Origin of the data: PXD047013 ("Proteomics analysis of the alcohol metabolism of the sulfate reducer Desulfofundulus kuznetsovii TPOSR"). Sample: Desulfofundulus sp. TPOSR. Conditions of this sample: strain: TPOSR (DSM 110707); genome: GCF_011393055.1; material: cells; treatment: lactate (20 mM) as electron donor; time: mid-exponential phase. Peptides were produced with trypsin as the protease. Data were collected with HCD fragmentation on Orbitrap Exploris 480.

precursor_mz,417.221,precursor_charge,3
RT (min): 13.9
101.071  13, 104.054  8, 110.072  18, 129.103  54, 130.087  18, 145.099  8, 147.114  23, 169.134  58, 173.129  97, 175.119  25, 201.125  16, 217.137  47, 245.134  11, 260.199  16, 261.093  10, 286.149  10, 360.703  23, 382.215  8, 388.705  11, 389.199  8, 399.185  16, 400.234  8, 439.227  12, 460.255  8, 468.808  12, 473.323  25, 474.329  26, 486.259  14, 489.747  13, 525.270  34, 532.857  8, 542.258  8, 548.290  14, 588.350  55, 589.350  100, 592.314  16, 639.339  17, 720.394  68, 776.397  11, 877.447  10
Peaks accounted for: y1 +K = 147.114, y2 +L = 260.199, y5 +YSE = 639.339, y6 +H = 776.397, y6²⁺ = 388.705, y7 +T = 877.447, y7²⁺ = 439.227, y8²⁺ +T = 489.747, y9²⁺ +A = 525.270, b2 +TV = 201.125, y1-H2O = 129.103, y1-NH3 = 130.087, a2 = 173.129, imm H = 110.072
Sequence: TVATTHYSELK
How sure: very high, 99%
Close rivals: n/a
PTMs: none | Elemental formula: C55H88N14O19 | Calculated mass: 1248.6350 Da | Bonds covered: 7 of 10 | Neutral mass: 1248.641 Da | Residues whose order the peaks leave open: T1-V2, Y7-E9